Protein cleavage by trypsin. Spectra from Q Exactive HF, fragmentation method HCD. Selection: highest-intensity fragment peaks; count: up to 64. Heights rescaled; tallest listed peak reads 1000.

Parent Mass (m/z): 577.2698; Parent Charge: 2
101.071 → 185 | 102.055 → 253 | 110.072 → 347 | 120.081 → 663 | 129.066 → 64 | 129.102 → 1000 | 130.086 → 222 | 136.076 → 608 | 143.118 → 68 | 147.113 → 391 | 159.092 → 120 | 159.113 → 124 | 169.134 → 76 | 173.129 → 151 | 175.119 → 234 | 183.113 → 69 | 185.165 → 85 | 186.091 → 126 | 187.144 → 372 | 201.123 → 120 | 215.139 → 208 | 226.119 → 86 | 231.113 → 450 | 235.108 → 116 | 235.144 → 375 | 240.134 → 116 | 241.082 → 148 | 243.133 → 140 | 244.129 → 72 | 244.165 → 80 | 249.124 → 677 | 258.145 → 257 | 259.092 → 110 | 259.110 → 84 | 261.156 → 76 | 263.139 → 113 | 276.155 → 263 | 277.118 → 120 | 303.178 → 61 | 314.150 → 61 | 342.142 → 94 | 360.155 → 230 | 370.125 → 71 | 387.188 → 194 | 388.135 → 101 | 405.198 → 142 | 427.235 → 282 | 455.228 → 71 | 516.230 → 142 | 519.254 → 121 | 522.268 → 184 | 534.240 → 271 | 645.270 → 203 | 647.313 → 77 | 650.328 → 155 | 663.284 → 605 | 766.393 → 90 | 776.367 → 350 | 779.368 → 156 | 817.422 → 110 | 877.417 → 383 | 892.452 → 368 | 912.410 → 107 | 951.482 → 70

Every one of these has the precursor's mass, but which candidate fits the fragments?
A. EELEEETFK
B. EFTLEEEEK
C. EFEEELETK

Candidate B: EFTLEEEEK. Ion matches (b and y): 2 for A, 8 for B and 3 for C.

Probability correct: 0.99
Interpreted peaks: a1 (102.055), immonium F (120.081), y1-H2O (129.102), y1-NH3 (130.086), y1 (147.113), internal-TL-CO (187.144), internal-TL (215.139), internal-EE-H2O (241.082), internal-LE (243.133), a2 (249.124), y2-H2O (258.145), internal-EE (259.092), b2-H2O (259.110), y2 (276.155), b2 (277.118), b3-H2O (360.155), internal-EEE-H2O (370.125), y3-H2O (387.188), internal-EEE (388.135), y3 (405.198), y4-H2O (516.230), y4 (534.240), y5-H2O (645.270), y5 (663.284), y6 (776.367), y7 (877.417)